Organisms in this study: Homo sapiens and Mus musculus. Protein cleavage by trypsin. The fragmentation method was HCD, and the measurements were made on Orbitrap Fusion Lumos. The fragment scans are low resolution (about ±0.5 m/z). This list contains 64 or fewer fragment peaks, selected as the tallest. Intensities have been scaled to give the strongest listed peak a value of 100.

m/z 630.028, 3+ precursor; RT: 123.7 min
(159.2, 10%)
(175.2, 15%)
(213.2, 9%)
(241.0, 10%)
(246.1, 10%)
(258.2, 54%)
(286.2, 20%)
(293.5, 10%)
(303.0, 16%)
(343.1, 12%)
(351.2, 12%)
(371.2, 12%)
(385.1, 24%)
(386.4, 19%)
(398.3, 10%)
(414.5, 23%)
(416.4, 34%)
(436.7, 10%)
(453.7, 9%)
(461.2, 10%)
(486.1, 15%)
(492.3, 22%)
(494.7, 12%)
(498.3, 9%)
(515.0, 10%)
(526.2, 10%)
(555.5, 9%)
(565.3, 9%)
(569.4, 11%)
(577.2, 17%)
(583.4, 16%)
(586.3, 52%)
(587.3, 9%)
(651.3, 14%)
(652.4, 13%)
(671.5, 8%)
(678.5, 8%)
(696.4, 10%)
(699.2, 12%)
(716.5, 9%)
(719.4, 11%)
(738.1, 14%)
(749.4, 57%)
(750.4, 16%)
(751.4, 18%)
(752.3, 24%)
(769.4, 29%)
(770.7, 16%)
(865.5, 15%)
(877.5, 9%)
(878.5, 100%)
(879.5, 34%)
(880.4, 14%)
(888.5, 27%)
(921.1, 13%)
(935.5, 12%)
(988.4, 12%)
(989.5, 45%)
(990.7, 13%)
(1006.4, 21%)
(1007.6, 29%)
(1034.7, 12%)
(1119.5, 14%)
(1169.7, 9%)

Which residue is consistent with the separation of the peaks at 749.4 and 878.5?
For a gap of 129.1, the match is glutamate (E), with residue mass 129.0.

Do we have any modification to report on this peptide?
No, there is none to report.

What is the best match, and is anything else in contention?
WVVLGTLLQEYGLLQR
Probability correct: 0.99

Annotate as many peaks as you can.
175.2 → y1
258.2 → a2
286.2 → b2
303.0 → y2
385.1 → b3
416.4 → y3
498.3 → b4
555.5 → b5
569.4 → y5-NH3
586.3 → y5
587.3 → y5 iso1
671.5 → b12-H2O^2+
749.4 → y6
750.4 → y6 iso1
751.4 → b7-H2O
752.3 → y13^2+
769.4 → b7
878.5 → y7
879.5 → y7 iso1
1006.4 → y8
1119.5 → y9

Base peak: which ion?
mz=878.5; ion=y7; description=the last 7 residues (EYGLLQR), charge 1+